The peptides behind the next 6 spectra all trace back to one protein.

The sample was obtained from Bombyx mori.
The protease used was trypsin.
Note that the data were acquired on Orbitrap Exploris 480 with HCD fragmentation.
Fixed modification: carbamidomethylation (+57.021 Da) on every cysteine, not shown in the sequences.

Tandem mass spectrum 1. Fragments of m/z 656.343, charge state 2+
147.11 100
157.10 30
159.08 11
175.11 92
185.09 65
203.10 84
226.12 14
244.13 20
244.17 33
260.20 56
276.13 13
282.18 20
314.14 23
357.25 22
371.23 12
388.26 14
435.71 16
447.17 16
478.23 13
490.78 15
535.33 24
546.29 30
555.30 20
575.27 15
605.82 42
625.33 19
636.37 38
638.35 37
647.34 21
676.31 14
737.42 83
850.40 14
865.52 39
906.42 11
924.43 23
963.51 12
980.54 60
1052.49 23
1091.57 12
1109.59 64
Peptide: TTEDKTTFQIK
Certainty: 99%
What each peak is:
| m/z | ion |
|---|---|
| 147.11 | y1 |
| 175.11 | a2 |
| 185.09 | b2-H2O |
| 203.10 | b2 |
| 244.13 | int(DK) |
| 260.20 | y2 |
| 276.13 | int(FQ) |
| 314.14 | b3-H2O |
| 371.23 | y3-NH3 |
| 388.26 | y3 |
| 447.17 | b4 |
| 490.78 | y8++ |
| 535.33 | y4 |
| 546.29 | y9-H2O++ |
| 555.30 | y9++ |
| 575.27 | b5 |
| 605.82 | y10++ |
| 636.37 | y5 |
| 647.34 | parent-H2O++ |
| 676.31 | b6 |
| 737.42 | y6 |
| 865.52 | y7 |
| 906.42 | b8-H2O |
| 924.43 | b8 |
| 980.54 | y8 |
| 1052.49 | b9 |
| 1091.57 | y9-H2O |
| 1109.59 | y9 |

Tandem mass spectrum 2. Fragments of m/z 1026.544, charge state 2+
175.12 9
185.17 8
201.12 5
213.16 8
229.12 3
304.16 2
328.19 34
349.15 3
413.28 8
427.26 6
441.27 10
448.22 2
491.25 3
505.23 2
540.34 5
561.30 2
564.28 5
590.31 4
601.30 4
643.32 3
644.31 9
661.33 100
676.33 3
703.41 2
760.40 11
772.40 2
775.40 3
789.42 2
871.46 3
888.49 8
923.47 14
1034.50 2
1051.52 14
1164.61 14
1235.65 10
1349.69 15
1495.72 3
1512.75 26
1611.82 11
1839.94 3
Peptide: IVDIVYNALQYVPPYER
Certainty: 99%
What each peak is:
| m/z | ion |
|---|---|
| 175.12 | y1 |
| 185.17 | a2 |
| 201.12 | int(DI-CO) |
| 213.16 | b2 |
| 229.12 | int(DI) |
| 304.16 | y2 |
| 328.19 | b3 |
| 349.15 | int(YNA) |
| 413.28 | a4 |
| 427.26 | int(VDIV) |
| 441.27 | b4 |
| 448.22 | int(VYNA) |
| 491.25 | int(DIVY) |
| 540.34 | b5 |
| 564.28 | y4 |
| 643.32 | y5-H2O |
| 644.31 | y5-NH3 |
| 661.33 | y5 |
| 703.41 | b6 |
| 760.40 | y6 |
| 871.46 | b8-NH3 |
| 888.49 | b8 |
| 923.47 | y7 |
| 1034.50 | y8-NH3 |
| 1051.52 | y8 |
| 1164.61 | y9 |
| 1235.65 | y10 |
| 1349.69 | y11 |
| 1495.72 | y12-NH3 |
| 1512.75 | y12 |
| 1611.82 | y13 |
| 1839.94 | y15 |

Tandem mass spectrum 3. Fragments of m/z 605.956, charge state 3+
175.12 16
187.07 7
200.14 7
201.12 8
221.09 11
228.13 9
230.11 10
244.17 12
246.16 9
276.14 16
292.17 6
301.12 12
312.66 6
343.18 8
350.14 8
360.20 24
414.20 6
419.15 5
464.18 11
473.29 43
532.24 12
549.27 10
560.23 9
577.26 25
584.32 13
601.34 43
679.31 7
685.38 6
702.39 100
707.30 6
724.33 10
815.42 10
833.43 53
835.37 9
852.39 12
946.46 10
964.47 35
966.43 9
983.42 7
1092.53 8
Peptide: YGENLFQMMTQLNAR
Certainty: 99%
What each peak is:
| m/z | ion |
|---|---|
| 175.12 | y1 |
| 187.07 | int(GE) |
| 200.14 | int(NL-CO) |
| 221.09 | b2 |
| 228.13 | int(NL) |
| 230.11 | int(TQ) |
| 246.16 | y2 |
| 276.14 | int(FQ) |
| 301.12 | int(GEN) |
| 350.14 | b3 |
| 360.20 | y3 |
| 414.20 | int(GENL) |
| 464.18 | b4 |
| 473.29 | y4 |
| 549.27 | a5 |
| 560.23 | b5-NH3 |
| 577.26 | b5 |
| 584.32 | y5-NH3 |
| 601.34 | y5 |
| 702.39 | y6 |
| 724.33 | b6 |
| 815.42 | y7-H2O |
| 833.43 | y7 |
| 835.37 | b7-NH3 |
| 852.39 | b7 |
| 946.46 | y8-H2O |
| 964.47 | y8 |
| 1092.53 | y9 |

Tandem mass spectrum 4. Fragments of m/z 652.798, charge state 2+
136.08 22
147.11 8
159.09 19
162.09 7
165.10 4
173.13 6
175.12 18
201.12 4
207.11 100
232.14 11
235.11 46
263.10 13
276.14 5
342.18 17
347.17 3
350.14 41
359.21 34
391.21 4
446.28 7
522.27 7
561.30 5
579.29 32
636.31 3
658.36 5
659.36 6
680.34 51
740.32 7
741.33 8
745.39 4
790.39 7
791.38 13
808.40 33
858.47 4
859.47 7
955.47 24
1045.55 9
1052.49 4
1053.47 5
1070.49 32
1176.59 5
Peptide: SFDFQTGYPSR
Certainty: 99%
What each peak is:
| m/z | ion |
|---|---|
| 136.08 | immonium Y |
| 175.12 | y1 |
| 207.11 | a2 |
| 235.11 | b2 |
| 263.10 | int(FD) |
| 276.14 | int(FQ) |
| 342.18 | y3-NH3 |
| 350.14 | b3 |
| 359.21 | y3 |
| 522.27 | y4 |
| 579.29 | y5 |
| 680.34 | y6 |
| 790.39 | y7-H2O |
| 791.38 | y7-NH3 |
| 808.40 | y7 |
| 955.47 | y8 |
| 1052.49 | y9-H2O |
| 1053.47 | y9-NH3 |
| 1070.49 | y9 |

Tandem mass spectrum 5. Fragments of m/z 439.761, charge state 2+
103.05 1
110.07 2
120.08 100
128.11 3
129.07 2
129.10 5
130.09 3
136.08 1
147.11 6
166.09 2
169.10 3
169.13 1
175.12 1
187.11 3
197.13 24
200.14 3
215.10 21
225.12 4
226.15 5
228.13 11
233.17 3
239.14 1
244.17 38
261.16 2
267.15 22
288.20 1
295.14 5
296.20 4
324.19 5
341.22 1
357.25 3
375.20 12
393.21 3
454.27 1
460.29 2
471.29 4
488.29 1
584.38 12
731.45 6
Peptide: FFINIPK
Certainty: 99%
What each peak is:
| m/z | ion |
|---|---|
| 120.08 | immonium F |
| 129.10 | y1-H2O |
| 130.09 | y1-NH3 |
| 147.11 | y1 |
| 200.14 | int(IN-CO) |
| 226.15 | y2-H2O |
| 228.13 | int(IN) |
| 233.17 | int(FI-CO) |
| 244.17 | y2 |
| 261.16 | int(FI) |
| 267.15 | a2 |
| 295.14 | b2 |
| 357.25 | y3 |
| 375.20 | int(FIN) |
| 454.27 | y4-NH3 |
| 471.29 | y4 |
| 488.29 | int(FINI) |
| 584.38 | y5 |
| 731.45 | y6 |

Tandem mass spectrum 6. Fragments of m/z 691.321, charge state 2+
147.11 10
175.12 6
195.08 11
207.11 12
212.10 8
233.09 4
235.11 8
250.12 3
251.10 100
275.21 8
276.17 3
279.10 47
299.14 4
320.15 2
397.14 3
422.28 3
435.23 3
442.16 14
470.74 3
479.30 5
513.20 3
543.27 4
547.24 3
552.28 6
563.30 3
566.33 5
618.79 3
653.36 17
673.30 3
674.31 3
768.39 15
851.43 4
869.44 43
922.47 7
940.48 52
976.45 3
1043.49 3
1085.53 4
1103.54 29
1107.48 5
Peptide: DYYATDSSGFKK
Certainty: 99%
What each peak is:
| m/z | ion |
|---|---|
| 147.11 | y1 |
| 207.11 | int(YA-CO) |
| 235.11 | int(YA) |
| 251.10 | a2 |
| 275.21 | y2 |
| 276.17 | int(FK) |
| 279.10 | b2 |
| 422.28 | y3 |
| 435.23 | y8++ |
| 442.16 | b3 |
| 470.74 | y9++ |
| 479.30 | y4 |
| 513.20 | b4 |
| 543.27 | y10-H2O++ |
| 552.28 | y10++ |
| 566.33 | y5 |
| 653.36 | y6 |
| 768.39 | y7 |
| 851.43 | y8-H2O |
| 869.44 | y8 |
| 922.47 | y9-H2O |
| 940.48 | y9 |
| 1085.53 | y10-H2O |
| 1103.54 | y10 |

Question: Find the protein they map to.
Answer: Arylphorin subunit alpha (A0A8R2C8Y4).

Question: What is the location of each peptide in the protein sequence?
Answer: YGENLFQMMTQLNAR (267-281), IVDIVYNALQYVPPYER (416-432), TTEDKTTFQIK (467-477), SFDFQTGYPSR (579-589), DYYATDSSGFKK (713-724), FFINIPK (878-884).

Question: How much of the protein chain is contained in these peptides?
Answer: The protein has 907 residues and they cover 73 of them (8%).